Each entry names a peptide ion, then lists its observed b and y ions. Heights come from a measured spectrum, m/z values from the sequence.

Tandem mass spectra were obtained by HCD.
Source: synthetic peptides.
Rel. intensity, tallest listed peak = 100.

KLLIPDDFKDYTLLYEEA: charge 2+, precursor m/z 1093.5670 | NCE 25
- 219.098   3 y2
- 242.186   4 b2
- 348.140   6 y3
- 355.270   13 b3
- 468.354   100 b4
- 511.203   14 y4
- 565.407   1 b5
- 624.288   9 y5
- 680.434   5 b6
- 725.385   1 b12^2
- 737.372   3 y6
- 781.927   6 b13^2
- 795.461   7 b7
- 838.469   21 b14^2
- 859.893   3 y14^2
- 916.435   1 y15^2
- 920.001   28 b15^2
- 942.529   3 b8
- 984.522   44 b16^2
- 1001.483   2 y8
- 1029.520   2 y17^2
- 1049.043   50 b17^2
- 1070.625   3 b9
- 1185.651   3 b10
- 1244.604   1 y10
- 1348.715   2 b11
- 1391.673   2 y11
- 1449.762   2 b12
- 1562.846   1 b13

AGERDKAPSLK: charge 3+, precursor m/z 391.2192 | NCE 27
- 129.066   8 b2
- 147.113   25 y1
- 222.644   48 y4^2
- 258.108   2 b3
- 258.163   8 y5^2
- 260.197   14 y2
- 322.211   4 y6^2
- 329.169   14 b6^2
- 347.229   19 y3
- 364.688   80 b7^2
- 379.724   1 y7^2
- 413.214   3 b8^2
- 414.210   3 b4
- 444.282   97 y4
- 456.730   13 b9^2
- 457.775   8 y8^2
- 513.272   16 b10^2
- 515.319   20 y5
- 522.296   25 y9^2
- 529.237   18 b5
- 550.807   100 y10^2
- 643.414   2 y6
- 657.331   38 b6
- 728.369   20 b7
- 758.441   1 y7
- 912.453   1 b9

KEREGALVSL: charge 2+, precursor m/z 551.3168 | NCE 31
- 132.102   25 y1
- 219.134   100 y2
- 318.202   6 y3
- 336.177   5 b6^2
- 392.719   61 b7^2
- 414.246   3 b3
- 442.253   81 b8^2
- 485.769   31 b9^2
- 543.289   4 b4
- 600.310   3 b5
- 671.347   22 b6
- 688.388   1 y7
- 784.431   95 b7
- 844.489   6 y8
- 883.500   91 b8
- 970.532   11 b9
- 973.531   7 y9

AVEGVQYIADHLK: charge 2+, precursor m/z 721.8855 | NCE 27
- 147.113   9 y1
- 171.113   59 b2
- 260.197   9 y2
- 300.155   15 b3
- 357.177   47 b4
- 397.256   20 y3
- 456.245   29 b5
- 494.267   9 y8^2
- 512.283   20 y4
- 543.801   7 y9^2
- 572.311   35 y10^2
- 583.320   45 y5
- 584.304   15 b6
- 592.291   2 b11^2
- 636.833   100 y11^2
- 686.367   13 y12^2
- 696.404   41 y6
- 747.367   11 b7
- 859.467   72 y7
- 860.451   18 b8
- 931.488   2 b9
- 987.526   92 y8
- 1046.515   2 b10
- 1086.594   15 y9
- 1143.616   49 y10
- 1183.574   5 b11
- 1272.658   42 y11
- 1296.658   7 b12

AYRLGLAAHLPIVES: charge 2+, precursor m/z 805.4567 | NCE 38
- 106.050   1 y1
- 235.092   3 y2
- 334.161   6 y3
- 373.221   3 b7^2
- 391.209   6 b3
- 408.740   3 b8^2
- 447.245   1 y4
- 477.269   86 b9^2
- 504.293   2 b4
- 525.303   1 y10^2
- 533.811   30 b10^2
- 544.298   12 y5
- 561.314   2 b5
- 582.338   11 b11^2
- 638.880   4 b12^2
- 657.382   4 y6
- 674.398   5 b6
- 745.436   15 b7
- 816.473   100 b8
- 865.478   1 y8
- 936.515   4 y9
- 953.532   43 b9
- 1049.599   1 y10
- 1066.616   22 b10
- 1375.806   1 y13
- 1375.821   1 b13

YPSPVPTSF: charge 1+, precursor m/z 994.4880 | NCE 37
- 166.086   12 y1
- 253.118   40 y2
- 261.123   56 b2
- 348.155   56 b3
- 354.166   18 y3
- 445.208   34 b4
- 451.219   100 y4
- 544.277   15 b5
- 550.287   4 y5
- 647.340   3 y6
- 831.425   2 y8

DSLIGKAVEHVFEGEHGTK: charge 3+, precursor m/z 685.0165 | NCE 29
- 147.113   18 y1
- 203.066   13 b2
- 248.160   4 y2
- 305.182   13 y3
- 316.150   38 b3
- 429.234   14 b4
- 442.241   15 y4
- 452.712   2 y8^2
- 502.246   7 y9^2
- 525.783   85 b10^2
- 570.775   16 y10^2
- 571.283   8 y5
- 575.317   42 b11^2
- 628.305   14 y6
- 635.297   3 y11^2
- 648.851   10 b12^2
- 713.372   6 b13^2
- 720.349   22 y13^2
- 757.348   18 y7
- 784.397   12 y14^2
- 806.404   6 b15^2
- 812.908   100 y15^2
- 869.450   66 y16^2
- 904.416   70 y8
- 913.499   24 b9
- 925.992   8 y17^2
- 1003.484   21 y9
- 1050.558   8 b10
- 1140.543   6 y10
- 1269.586   4 y11

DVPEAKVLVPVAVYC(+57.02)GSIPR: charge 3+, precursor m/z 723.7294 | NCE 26
- 175.119   5 y1
- 215.103   10 b2
- 272.172   100 y2
- 312.155   1 b3
- 345.174   7 y6^2
- 385.256   7 y3
- 426.705   22 y7^2
- 472.288   7 y4
- 476.239   6 y8^2
- 511.758   4 y9^2
- 524.805   13 b10^2
- 529.309   34 y5
- 574.340   10 b11^2
- 609.819   47 y11^2
- 659.392   12 b13^2
- 689.340   50 y6
- 739.398   3 b7
- 740.924   2 b14^2
- 852.403   53 y7
- 864.995   2 y16^2
- 949.508   4 b18^2
- 951.551   39 b9
- 978.043   12 y18^2
- 1022.509   23 y9
- 1121.577   5 y10
- 1147.672   4 b11
- 1317.778   6 b13

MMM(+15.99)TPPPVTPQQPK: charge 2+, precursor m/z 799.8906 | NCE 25
- 244.166   9 y2
- 263.088   3 b2
- 410.124   17 b3
- 496.282   4 y9^2
- 500.283   1 y4
- 511.171   35 b4
- 544.809   65 y10^2
- 595.332   4 y11^2
- 597.336   14 y5
- 608.224   3 b5
- 668.850   4 y12^2
- 698.383   7 y6
- 705.277   1 b6
- 734.370   2 y13^2
- 894.504   5 y8
- 901.398   3 b8
- 991.557   23 y9
- 1002.446   5 b9
- 1088.610   100 y10
- 1189.658   15 y11
- 1336.693   1 y12
- 1355.616   3 b12

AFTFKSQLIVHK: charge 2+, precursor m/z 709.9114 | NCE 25
- 147.113   78 y1
- 284.172   42 y2
- 320.160   51 b3
- 383.240   41 y3
- 600.859   98 y10^2
- 636.859   94 b11^2
- 824.499   100 y7
- 952.594   44 y8
- 1036.583   45 b9
- 1135.651   82 b10

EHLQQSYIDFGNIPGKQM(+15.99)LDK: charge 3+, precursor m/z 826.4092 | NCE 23
- 147.113   13 y1
- 267.109   48 b2
- 380.193   30 b3
- 466.747   65 y8^2
- 508.251   23 b4
- 631.296   13 b10^2
- 659.807   11 b11^2
- 682.356   52 y12^2
- 716.828   18 b12^2
- 773.370   47 b13^2
- 921.459   41 y16^2
- 932.487   100 y8
- 985.488   27 y17^2
- 999.489   21 b8
- 1049.517   17 y18^2
- 1106.059   28 y19^2
- 1114.516   25 b9
- 1432.649   14 b12